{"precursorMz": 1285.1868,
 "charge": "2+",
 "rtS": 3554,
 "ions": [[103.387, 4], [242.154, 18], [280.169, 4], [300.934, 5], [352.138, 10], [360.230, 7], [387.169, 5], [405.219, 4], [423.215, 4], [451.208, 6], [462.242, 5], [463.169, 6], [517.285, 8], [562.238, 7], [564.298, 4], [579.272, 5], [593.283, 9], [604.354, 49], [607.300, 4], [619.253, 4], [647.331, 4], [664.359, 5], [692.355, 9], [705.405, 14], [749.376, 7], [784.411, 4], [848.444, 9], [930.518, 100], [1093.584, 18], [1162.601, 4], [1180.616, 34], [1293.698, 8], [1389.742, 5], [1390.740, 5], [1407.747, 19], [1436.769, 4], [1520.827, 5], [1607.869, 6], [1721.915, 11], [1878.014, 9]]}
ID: LQYGMVGVNSINISYPQTPFGGVK, probability 90%
Mods: none
Formula: C117H181N29O34S
Calculated monoisotopic mass: 2568.3046 Da
Share of listed intensity explained: 84%
Bond coverage: 17 of 23
Precursor neutral mass: 2568.359 Da
Explained peaks:
* 242.154 = b2
* 352.138 = int(YGM)
* 360.230 = y4
* 405.219 = b3
* 451.208 = int(YGMV)
* 462.242 = b4
* 593.283 = b5
* 604.354 = y6
* 664.359 = a6
* 692.355 = b6
* 705.405 = y7
* 749.376 = b7
* 848.444 = b8
* 930.518 = y9
* 1093.584 = y10
* 1162.601 = b11
* 1180.616 = y11
* 1293.698 = y12
* 1389.742 = b13
* 1390.740 = b13+i
* 1407.747 = y13
* 1520.827 = y14
* 1607.869 = y15
* 1721.915 = y16
* 1878.014 = y18

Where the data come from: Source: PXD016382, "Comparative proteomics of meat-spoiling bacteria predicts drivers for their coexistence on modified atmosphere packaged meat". Digest: trypsin. Recorded with HCD fragmentation (instrument: Q Exactive HF-X).